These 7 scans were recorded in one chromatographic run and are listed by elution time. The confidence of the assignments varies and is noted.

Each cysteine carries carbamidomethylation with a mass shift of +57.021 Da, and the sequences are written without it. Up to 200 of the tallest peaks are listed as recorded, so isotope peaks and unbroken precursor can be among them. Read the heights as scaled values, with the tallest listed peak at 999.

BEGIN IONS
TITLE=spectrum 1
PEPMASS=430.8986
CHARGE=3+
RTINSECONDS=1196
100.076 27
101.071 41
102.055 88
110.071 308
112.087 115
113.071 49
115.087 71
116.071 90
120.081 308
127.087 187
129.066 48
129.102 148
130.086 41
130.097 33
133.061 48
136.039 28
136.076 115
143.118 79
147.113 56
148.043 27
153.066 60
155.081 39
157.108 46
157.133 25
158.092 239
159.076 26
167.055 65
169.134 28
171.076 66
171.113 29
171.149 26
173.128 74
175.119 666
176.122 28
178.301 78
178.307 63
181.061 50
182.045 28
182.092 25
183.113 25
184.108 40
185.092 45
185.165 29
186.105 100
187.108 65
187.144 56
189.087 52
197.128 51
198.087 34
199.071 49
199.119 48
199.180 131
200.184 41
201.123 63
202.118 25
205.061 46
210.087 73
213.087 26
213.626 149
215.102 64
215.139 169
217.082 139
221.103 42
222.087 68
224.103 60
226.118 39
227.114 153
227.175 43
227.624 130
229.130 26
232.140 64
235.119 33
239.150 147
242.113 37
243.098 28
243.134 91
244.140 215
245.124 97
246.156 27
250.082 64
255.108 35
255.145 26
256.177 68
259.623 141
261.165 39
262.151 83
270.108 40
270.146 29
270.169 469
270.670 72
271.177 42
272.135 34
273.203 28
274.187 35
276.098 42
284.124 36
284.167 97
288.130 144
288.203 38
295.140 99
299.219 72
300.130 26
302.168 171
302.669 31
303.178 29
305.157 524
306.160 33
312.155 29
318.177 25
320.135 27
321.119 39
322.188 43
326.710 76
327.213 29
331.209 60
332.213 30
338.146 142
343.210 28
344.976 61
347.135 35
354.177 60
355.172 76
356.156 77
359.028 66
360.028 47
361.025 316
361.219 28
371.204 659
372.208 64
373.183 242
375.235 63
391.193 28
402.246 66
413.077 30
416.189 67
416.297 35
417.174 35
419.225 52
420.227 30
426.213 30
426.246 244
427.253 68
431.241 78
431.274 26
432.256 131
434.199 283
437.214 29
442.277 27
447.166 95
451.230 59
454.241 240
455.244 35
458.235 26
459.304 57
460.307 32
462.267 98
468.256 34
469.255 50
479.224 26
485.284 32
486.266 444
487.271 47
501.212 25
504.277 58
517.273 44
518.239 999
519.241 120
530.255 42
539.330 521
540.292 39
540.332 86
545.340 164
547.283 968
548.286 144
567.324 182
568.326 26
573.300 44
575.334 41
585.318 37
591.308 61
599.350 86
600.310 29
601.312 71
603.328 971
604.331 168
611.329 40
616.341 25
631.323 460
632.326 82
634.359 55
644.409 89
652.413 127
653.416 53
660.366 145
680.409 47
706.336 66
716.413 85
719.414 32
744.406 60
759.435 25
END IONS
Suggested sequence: no confident match
Neutral mass: 1289.674 Da

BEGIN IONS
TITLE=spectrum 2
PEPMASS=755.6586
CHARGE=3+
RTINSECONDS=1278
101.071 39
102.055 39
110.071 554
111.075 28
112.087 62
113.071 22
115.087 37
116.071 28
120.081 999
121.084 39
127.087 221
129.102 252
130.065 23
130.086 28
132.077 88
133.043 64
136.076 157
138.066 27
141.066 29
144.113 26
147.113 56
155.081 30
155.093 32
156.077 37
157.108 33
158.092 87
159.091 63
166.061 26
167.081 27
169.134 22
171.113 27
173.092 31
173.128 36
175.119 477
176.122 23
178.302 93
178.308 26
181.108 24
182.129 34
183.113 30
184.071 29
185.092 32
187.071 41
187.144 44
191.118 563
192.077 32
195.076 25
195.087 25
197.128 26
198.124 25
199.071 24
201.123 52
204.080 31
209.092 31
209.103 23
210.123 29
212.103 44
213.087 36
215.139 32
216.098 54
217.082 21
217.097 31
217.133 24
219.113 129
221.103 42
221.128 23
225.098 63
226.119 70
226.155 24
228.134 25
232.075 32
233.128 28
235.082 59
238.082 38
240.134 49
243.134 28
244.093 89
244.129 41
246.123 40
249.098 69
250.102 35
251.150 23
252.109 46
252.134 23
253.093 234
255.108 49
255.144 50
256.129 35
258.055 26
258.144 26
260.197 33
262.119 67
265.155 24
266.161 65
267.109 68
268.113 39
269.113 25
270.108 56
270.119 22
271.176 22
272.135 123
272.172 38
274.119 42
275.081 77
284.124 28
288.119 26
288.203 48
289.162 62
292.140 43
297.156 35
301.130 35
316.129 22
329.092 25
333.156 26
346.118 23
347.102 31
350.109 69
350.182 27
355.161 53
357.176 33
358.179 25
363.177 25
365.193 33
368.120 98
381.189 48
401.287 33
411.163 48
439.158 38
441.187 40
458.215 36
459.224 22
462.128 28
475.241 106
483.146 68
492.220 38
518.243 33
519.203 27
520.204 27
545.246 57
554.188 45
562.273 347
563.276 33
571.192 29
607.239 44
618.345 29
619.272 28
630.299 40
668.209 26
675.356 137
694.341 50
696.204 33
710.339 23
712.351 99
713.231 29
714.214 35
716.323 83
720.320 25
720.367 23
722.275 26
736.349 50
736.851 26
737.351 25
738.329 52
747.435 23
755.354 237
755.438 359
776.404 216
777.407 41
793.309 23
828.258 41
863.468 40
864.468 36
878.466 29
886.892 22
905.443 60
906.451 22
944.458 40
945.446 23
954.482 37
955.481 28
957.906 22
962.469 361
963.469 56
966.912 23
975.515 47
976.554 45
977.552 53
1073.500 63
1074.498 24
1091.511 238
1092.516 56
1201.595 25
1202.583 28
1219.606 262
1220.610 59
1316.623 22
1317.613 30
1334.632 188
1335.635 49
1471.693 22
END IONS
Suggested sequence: AFNCADDHDKEGETISWNR
Reliability: very strong, 99%
Not ruled out: none found
Neutral mass: 2263.954 Da
Order not fixed by the main ion series: A1-F2, A5-D7
Peak labels:
- 120.081: immonium F
- 191.118: a2+
- 110.071: immonium H
- 175.119: y1+
- 962.469: y8+
- 562.273: y4+
- 1219.606: y10+
- 1091.511: y9+
- 253.093: int. DH
- 776.404: y6+
- 1334.632: y11+
- 675.356: y5+
- 219.113: b2+
- 272.135: y2-NH3+
- 475.241: y3+
- 368.120: int. DDH
- 158.092: y1-NH3+
- 275.081: int. NC
- 483.146: int. DDHD
- 262.119: int. FN
- 133.043: immonium C(cam)
- 1073.500: y9-H2O+
- 159.091: immonium W
- 225.098: int. DH-CO
- 289.162: y2+
- 112.087: immonium R-NH3
- 905.443: y7+
- 1220.610: y10+ isotope
- 545.246: y4-NH3+
- 963.469: y8+ isotope
- 1092.516: y9+ isotope
- 270.108: int. GET-H2O
- 201.123: int. IS
- 736.349: y12++
- 240.134: int. KE-H2O
- 1335.635: y11+ isotope
- 381.189: int. HDK
- 187.144: int. TI-CO
- 274.119: int. SW
- 244.129: int. DK
- 187.071: int. AD
- 777.407: y6+ isotope
- 944.458: y8-H2O+
- 246.123: int. SW-CO
- 102.055: immonium E
- 121.084: immonium F isotope
- 439.158: int. ADDH
- 173.128: int. IS-CO
- 458.215: y3-NH3+
- 301.130: int. WN
- 157.108: y1-H2O+
- 563.276: y4+ isotope
- 232.075: int. CA
- 215.139: int. TI
- 347.102: int. CAD
- 204.080: int. CA-CO
- 183.113: int. IS-H2O
- 1317.613: y11-NH3+
- 111.075: immonium H isotope
- 462.128: int. CADD
- 1202.583: y10-NH3+
- 258.144: int. KE
- 333.156: b3+
- 197.128: int. TI-H2O
- 288.119: int. GET
- 736.851: y12++ isotope
- 737.351: y12++ 2nd isotope
- 1201.595: y10-H2O+
- 1074.498: y9-H2O+ isotope
- 176.122: y1+ isotope
- 346.118: int. NCA
- 966.912: y16++
- 945.446: y8-NH3+
- 886.892: y15++
- 1471.693: y12+
- 1316.623: y11-H2O+
- 957.906: y16-H2O++
- 316.129: b3-NH3+
- 906.451: y7+ isotope

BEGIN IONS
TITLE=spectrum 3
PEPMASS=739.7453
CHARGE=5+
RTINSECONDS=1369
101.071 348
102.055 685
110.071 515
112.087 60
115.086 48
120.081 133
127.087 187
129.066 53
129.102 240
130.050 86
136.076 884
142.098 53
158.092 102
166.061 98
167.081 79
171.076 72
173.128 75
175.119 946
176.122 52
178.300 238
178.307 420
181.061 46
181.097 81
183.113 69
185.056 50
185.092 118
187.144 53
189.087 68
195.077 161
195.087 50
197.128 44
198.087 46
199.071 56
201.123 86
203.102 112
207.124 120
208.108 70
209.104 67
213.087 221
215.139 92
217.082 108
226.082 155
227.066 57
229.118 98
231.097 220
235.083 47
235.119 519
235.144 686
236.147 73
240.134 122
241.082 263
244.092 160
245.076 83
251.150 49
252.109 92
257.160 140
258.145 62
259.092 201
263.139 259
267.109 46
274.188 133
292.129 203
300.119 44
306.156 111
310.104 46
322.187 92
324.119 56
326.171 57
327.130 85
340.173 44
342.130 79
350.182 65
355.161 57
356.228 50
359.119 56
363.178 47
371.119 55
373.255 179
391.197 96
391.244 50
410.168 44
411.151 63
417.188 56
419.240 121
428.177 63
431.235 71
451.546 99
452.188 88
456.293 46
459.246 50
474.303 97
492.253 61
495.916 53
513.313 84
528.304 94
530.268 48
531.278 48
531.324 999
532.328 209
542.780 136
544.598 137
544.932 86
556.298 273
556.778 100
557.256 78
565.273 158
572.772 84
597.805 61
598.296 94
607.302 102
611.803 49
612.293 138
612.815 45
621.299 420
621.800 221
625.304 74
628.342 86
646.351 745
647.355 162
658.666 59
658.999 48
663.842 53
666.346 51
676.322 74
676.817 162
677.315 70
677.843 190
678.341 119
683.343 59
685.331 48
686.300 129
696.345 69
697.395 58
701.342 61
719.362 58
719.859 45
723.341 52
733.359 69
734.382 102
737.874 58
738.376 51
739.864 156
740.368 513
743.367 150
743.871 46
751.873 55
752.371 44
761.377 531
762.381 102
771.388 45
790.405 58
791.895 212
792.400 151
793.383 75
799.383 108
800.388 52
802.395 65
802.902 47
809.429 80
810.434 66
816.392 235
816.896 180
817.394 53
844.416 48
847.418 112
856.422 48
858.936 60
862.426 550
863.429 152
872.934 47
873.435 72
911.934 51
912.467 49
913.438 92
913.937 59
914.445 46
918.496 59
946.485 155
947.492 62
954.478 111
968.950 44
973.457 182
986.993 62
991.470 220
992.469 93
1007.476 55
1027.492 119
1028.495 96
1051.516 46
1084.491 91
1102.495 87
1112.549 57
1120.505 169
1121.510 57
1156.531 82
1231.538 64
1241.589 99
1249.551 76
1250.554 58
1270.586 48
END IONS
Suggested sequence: VYQPHALHPHGAGHEILDENETEEETDDGTVVR
Reliability: very strong, 99%
Not ruled out: none found
Neutral mass: 3693.690 Da
Order not fixed by the main ion series: V1-Y2, P4-H5, P9-G13, L17-D18, N20-T22
Peak labels:
- 531.324: y5+
- 175.119: y1+
- 136.076: immonium Y
- 646.351: y6+
- 235.144: a2+
- 102.055: immonium E
- 862.426: y8+
- 761.377: y7+
- 235.119: int. PH
- 110.071: immonium H
- 101.071: immonium Q
- 556.298: int. PHALH
- 241.082: int. EE-H2O
- 263.139: b2+
- 816.392: b15++
- 213.087: int. ET-H2O
- 231.097: int. ET
- 991.470: y9+
- 532.328: y5+ isotope
- 292.129: int. YQ
- 259.092: int. EE
- 973.457: y9-H2O+
- 816.896: b15++ isotope
- 373.255: y3+
- 1120.505: y10+
- 647.355: y6+ isotope
- 244.092: int. EN
- 946.485: b8+
- 226.082: int. EN-H2O
- 863.429: y8+ isotope
- 743.367: y7-H2O+
- 257.160: y2-NH3+
- 544.598: b15+++
- 274.188: y2+
- 240.134: int. GTV-H2O
- 419.240: int. PHAL
- 207.124: int. PH-CO
- 203.102: int. ET-CO
- 306.156: int. PHA
- 217.082: int. TD
- 762.381: y7+ isotope
- 607.302: b5-H2O+
- 158.092: y1-NH3+
- 229.118: int. LD
- 474.303: y4+
- 391.197: b3+
- 992.469: y9+ isotope
- 322.187: int. HAL
- 1102.495: y10-H2O+
- 544.932: b15+++ isotope
- 628.342: y6-H2O+
- 201.123: int. TV
- 513.313: y5-H2O+
- 245.076: int. DE
- 809.429: b7+
- 557.256: int. PHGAGH
- 1249.551: y11+
- 173.128: int. TV-CO
- 625.304: b5+
- 236.147: a2+ isotope
- 873.435: b16++ isotope
- 696.345: b6+
- 183.113: int. TV-H2O
- 189.087: int. TD-CO
- 209.104: int. HA
- 810.434: b7+ isotope
- 1231.538: y11-H2O+
- 986.993: b18++
- 258.145: int. GTV
- 947.492: b8+ isotope
- 701.342: b19+++
- 112.087: immonium R-NH3
- 683.343: b13++
- 918.496: a8+
- 1250.554: y11+ isotope
- 227.066: int. DE-H2O
- 1121.510: y10+ isotope
- 359.119: int. DEN
- 199.071: int. TD-H2O
- 751.873: b14++
- 129.066: int. GA
- 817.394: b15++ 2nd isotope
- 176.122: y1+ isotope
- 459.246: int. HALH
- 195.087: int. HG
- 356.228: y3-NH3+
- 251.150: int. LH
- 844.416: y8-H2O+
- 872.934: b16++
- 363.178: int. QPH
- 267.109: int. HE
- 1051.516: b19++
- 456.293: y4-H2O+
- 752.371: b14++ isotope

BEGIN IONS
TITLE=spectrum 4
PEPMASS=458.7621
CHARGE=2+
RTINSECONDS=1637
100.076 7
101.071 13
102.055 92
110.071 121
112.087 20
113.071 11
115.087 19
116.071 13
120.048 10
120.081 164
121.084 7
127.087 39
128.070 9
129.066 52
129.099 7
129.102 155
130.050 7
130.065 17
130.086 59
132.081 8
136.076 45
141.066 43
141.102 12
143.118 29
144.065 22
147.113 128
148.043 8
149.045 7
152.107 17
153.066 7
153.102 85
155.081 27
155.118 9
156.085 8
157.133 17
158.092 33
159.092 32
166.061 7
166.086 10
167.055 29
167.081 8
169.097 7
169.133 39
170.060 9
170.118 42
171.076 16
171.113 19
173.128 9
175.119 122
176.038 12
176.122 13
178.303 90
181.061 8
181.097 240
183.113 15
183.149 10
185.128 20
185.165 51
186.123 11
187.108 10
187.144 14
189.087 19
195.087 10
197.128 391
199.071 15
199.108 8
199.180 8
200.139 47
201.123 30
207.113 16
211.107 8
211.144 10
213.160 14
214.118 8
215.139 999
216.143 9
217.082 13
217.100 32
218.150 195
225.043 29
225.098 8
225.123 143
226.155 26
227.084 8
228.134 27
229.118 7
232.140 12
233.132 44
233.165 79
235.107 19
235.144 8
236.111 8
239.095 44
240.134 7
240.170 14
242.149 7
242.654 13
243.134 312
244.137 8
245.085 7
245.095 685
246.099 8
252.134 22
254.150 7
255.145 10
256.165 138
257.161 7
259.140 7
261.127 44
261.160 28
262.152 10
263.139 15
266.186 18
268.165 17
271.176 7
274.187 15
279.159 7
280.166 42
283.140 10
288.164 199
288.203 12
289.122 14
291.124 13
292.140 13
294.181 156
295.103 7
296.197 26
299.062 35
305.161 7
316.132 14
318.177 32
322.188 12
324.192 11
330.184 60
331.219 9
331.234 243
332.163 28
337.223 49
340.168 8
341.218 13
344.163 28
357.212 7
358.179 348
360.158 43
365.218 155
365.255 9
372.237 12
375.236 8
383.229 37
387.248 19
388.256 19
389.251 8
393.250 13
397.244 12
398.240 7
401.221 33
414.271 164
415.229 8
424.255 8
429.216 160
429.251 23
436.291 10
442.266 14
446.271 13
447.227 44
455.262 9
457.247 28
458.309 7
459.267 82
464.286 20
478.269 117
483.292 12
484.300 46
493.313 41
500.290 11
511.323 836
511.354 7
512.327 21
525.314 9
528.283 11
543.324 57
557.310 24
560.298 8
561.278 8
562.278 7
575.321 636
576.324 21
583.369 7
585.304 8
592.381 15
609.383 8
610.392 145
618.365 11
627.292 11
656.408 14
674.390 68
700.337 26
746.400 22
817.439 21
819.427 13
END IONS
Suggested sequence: ELVPM[+15.9949]IAK
Reliability: very strong, 98%
Not ruled out: none found
Neutral mass: 915.510 Da
Order not fixed by the main ion series: E1-L2
Peak labels:
- 215.139: a2+
- 511.323: y5-CH4SO+
- 575.321: y5+
- 358.179: int. PM[+15.9949]I
- 243.134: b2+
- 331.234: y3+
- 288.164: y5++
- 218.150: y2+
- 414.271: y4-CH4SO+
- 429.216: int. PM[+15.9949]IA
- 129.102: y1-H2O+
- 610.392: y6-CH4SO+
- 225.123: b2-H2O+
- 256.165: y5-CH4SO++
- 147.113: y1+
- 478.269: y4+
- 102.055: a1+
- 674.390: y6+
- 130.086: y1-NH3+
- 200.139: y2-H2O+
- 201.123: y2-NH3+
- 332.163: int. M[+15.9949]IA
- 344.163: int. VPM[+15.9949]
- 457.247: int. LVPM[+15.9949]
- 512.327: y5-CH4SO+ isotope
- 576.324: y5+ isotope
- 324.192: b3-H2O+
- 216.143: a2+ isotope
- 244.137: b2+ isotope

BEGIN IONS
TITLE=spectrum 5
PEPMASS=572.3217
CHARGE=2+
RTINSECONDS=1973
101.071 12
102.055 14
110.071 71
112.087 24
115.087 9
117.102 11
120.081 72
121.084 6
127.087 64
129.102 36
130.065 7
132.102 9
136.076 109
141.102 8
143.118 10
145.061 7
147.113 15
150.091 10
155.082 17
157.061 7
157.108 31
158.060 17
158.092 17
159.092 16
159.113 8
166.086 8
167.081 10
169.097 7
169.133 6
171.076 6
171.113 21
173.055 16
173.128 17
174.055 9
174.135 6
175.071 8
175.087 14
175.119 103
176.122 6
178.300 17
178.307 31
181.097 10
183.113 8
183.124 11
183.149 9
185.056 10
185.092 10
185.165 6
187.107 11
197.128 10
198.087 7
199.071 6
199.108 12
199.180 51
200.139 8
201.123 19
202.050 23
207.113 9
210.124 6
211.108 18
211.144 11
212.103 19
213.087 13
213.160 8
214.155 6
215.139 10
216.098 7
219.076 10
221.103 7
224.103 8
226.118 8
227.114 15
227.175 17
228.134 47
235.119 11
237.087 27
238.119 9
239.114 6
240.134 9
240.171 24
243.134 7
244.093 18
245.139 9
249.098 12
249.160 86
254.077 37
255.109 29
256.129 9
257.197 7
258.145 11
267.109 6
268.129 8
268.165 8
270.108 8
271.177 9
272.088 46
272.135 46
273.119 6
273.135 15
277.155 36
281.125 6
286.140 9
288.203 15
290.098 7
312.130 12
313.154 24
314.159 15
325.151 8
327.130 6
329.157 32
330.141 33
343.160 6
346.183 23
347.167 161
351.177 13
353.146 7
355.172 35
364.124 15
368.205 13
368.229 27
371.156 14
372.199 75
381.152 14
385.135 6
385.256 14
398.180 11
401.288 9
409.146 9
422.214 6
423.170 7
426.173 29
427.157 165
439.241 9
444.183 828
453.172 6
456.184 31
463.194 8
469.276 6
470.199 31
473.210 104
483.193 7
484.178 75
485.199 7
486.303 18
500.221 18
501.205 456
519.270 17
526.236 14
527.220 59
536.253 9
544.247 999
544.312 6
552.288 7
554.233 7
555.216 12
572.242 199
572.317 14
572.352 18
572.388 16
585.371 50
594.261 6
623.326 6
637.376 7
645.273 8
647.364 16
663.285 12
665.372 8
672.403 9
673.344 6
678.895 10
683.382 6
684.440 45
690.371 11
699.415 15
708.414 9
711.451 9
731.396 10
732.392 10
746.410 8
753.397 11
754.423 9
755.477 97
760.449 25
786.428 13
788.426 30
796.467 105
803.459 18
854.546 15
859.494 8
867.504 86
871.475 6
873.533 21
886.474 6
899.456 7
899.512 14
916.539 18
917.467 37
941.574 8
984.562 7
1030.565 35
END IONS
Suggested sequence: DSSVAVVTPLR
Reliability: strong, 90%
Not ruled out: none found
Neutral mass: 1142.629 Da
Order not fixed by the main ion series: D1-S2
Peak labels:
- 175.119: y1+
- 755.477: y7+
- 585.371: y5+
- 272.088: b3-H2O+
- 684.440: y6+
- 157.108: y1-H2O+
- 368.229: y3-NH3+
- 112.087: immonium R-NH3
- 486.303: y4+
- 158.092: y1-NH3+
- 854.546: y8+
- 288.203: y2+
- 385.256: y3+
- 371.156: b4-H2O+
- 572.317: precursor++
- 185.056: b2-H2O+
- 271.177: y2-NH3+
- 941.574: y9+
- 175.071: a2+
- 290.098: b3+
- 176.122: y1+ isotope
- 469.276: y4-NH3+

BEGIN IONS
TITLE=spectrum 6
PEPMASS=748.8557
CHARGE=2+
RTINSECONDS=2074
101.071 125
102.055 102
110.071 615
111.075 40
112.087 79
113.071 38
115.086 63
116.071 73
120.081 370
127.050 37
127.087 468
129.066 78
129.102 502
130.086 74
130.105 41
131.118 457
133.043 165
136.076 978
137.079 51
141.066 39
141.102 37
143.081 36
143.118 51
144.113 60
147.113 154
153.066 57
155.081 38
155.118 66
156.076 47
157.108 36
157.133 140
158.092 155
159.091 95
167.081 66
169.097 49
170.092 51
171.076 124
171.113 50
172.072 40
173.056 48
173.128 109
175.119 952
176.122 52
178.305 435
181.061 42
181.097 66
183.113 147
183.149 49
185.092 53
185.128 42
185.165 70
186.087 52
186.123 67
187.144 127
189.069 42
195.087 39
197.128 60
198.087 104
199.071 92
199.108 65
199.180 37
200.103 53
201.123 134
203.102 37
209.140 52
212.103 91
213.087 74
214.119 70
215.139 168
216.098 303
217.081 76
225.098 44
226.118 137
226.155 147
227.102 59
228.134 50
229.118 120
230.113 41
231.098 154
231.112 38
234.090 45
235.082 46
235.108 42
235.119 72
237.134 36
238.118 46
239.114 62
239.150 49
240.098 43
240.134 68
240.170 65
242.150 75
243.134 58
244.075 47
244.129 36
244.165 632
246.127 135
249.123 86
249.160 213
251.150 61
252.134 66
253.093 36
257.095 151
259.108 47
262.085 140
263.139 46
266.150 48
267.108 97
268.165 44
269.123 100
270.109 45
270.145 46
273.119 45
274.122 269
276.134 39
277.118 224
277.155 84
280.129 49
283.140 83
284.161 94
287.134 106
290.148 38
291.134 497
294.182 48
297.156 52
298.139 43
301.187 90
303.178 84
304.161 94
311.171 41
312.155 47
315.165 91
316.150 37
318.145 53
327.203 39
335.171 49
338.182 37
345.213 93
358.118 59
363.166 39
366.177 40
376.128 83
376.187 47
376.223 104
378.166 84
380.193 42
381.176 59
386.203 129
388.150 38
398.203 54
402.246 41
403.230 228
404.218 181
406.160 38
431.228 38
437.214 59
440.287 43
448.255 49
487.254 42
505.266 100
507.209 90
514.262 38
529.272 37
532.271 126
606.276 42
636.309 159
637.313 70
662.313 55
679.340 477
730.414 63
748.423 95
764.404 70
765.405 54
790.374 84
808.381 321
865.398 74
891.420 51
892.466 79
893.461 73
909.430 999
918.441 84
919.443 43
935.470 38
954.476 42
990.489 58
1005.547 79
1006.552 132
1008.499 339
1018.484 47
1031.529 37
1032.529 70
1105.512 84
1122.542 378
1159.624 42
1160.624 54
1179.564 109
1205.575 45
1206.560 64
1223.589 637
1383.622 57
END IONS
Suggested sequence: LCTNVTEFEVER
Reliability: very strong, 99%
Not ruled out: none found
Neutral mass: 1495.697 Da
Order not fixed by the main ion series: none
Peak labels:
- 909.430: y7+
- 175.119: y1+
- 1223.589: y10+
- 679.340: y5+
- 1122.542: y9+
- 120.081: immonium F
- 1008.499: y8+
- 808.381: y6+
- 274.122: b2+
- 403.230: y3+
- 133.043: immonium C(cam)
- 158.092: y1-NH3+
- 246.127: a2+
- 386.203: y3-NH3+
- 532.271: y4+
- 287.134: y2-NH3+
- 102.055: immonium E
- 304.161: y2+
- 315.165: int. TNV
- 507.209: int. TEFE
- 378.166: int. TEF
- 1105.512: y9-NH3+
- 790.374: y6-H2O+
- 376.128: int. CTN
- 112.087: immonium R-NH3
- 1206.560: y10-NH3+
- 358.118: int. CTN-H2O
- 990.489: y8-H2O+
- 1383.622: y11+
- 662.313: y5-NH3+
- 297.156: int. TNV-H2O
- 176.122: y1+ isotope
- 891.420: y7-H2O+
- 376.187: int. FEV
- 1205.575: y10-H2O+
- 406.160: int. EFE
- 514.262: y4-H2O+
- 388.150: int. EFE-H2O
- 157.108: y1-H2O+

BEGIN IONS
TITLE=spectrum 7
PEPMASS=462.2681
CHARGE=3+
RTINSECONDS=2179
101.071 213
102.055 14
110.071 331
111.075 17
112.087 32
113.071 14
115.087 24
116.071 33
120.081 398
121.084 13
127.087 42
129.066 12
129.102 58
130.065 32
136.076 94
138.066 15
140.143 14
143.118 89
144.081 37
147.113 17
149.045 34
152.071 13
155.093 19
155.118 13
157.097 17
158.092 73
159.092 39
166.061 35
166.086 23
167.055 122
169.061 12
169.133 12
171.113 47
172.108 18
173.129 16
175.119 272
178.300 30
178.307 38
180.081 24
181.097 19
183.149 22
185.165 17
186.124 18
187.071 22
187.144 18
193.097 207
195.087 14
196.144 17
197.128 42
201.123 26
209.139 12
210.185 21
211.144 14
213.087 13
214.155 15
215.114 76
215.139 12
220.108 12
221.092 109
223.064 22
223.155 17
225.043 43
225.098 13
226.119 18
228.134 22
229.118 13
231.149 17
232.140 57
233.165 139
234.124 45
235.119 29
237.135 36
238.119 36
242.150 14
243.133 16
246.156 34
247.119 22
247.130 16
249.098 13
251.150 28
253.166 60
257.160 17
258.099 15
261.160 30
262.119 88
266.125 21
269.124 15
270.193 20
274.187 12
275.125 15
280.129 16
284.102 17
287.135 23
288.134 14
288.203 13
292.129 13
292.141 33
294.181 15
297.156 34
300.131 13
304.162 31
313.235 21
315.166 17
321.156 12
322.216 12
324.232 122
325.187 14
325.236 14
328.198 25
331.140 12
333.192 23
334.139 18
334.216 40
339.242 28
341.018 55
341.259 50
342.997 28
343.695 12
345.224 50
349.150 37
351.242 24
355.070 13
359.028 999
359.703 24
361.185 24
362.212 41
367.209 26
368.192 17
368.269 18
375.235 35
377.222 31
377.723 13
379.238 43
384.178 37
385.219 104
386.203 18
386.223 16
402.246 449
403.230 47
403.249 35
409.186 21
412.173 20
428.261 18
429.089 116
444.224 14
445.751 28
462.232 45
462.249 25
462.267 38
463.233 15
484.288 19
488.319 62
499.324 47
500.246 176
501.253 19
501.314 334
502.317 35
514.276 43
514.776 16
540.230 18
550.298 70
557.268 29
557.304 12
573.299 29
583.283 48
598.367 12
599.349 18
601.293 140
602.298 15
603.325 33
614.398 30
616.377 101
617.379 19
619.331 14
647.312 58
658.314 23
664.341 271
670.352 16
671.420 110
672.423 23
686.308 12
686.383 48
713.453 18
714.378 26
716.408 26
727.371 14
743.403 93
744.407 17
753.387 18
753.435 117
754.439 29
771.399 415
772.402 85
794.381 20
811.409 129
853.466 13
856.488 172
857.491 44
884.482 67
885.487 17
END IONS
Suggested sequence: IRDDTLGIVGLGR
Reliability: very strong, 99%
Not ruled out: none found
Neutral mass: 1383.782 Da
Order not fixed by the main ion series: I1-R2
Peak labels:
- 402.246: y4+
- 771.399: b7+
- 501.314: y5+
- 175.119: y1+
- 500.246: b4+
- 856.488: a8+
- 601.293: b5+
- 671.420: y7+
- 385.219: b3+
- 743.403: a7+
- 772.402: b7+ isotope
- 215.114: y2-NH3+
- 158.092: y1-NH3+
- 884.482: b8+
- 253.166: b2-NH3+
- 232.140: y2+
- 345.224: y3+
- 583.283: b5-H2O+
- 686.383: a6+
- 857.491: a8+ isotope
- 127.087: b2-NH3++
- 462.267: precursor+++
- 502.317: y5+ isotope
- 403.249: y4+ isotope
- 112.087: immonium R-NH3
- 614.398: y6+
- 573.299: a5+
- 367.209: b3-H2O+
- 714.378: b6+
- 328.198: y3-NH3+
- 672.423: y7+ isotope
- 228.134: int. GLG
- 270.193: b2+
- 501.253: b4+ isotope
- 484.288: y5-NH3+
- 386.203: b7++
- 753.387: b7-H2O+
- 368.192: b3-NH3+
- 885.487: b8+ isotope
- 744.407: a7+ isotope
- 386.223: b3+ isotope
- 602.298: b5+ isotope

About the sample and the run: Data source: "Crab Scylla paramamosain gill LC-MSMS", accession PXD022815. Sample source (organism): Scylla paramamosain. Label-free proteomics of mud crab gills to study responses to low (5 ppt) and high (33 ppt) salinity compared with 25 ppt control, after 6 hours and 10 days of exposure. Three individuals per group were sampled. Gill proteins extracted with 8 M urea and sonication, cleaned up, separated by SDS-PAGE in five fractions, in-gel trypsin digestion, fractions pooled; C18 nanoLC with 194 min gradient on Orbitrap Fusion Lumos, DDA HCD; MaxQuant LFQ. The protease used was trypsin. Instrument: Orbitrap Fusion Lumos (fragmentation by HCD).